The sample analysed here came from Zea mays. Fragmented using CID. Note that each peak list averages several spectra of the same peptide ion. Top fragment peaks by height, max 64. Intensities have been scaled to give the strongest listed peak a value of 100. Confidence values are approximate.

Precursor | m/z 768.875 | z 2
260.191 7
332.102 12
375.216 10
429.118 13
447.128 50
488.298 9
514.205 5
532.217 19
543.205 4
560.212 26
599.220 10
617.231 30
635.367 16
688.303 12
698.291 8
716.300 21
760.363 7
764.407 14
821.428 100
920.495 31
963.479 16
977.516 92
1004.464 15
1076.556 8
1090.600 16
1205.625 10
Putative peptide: SDEDLGVGEFLDLK
Posterior probability: 99%
Competing matches: none close
Mods: none
Elemental formula: C67H105N15O26
Bonds covered: 10 of 13
Residues the ladder does not order: S1-E3, L13-K14
Identified fragments:
ion	m/z
y(2)	260.191
b(3)	332.102
y(3)	375.216
b(4)-H2O	429.118
b(4)	447.128
y(4)	488.298
a(5)	532.217
b(5)	560.212
b(6)-H2O	599.220
b(6)	617.231
y(5)	635.367
a(7)	688.303
b(7)-H2O	698.291
b(7)	716.300
y(6)	764.407
y(7)	821.428
y(8)	920.495
y(9)	977.516
y(10)	1090.600
y(11)	1205.625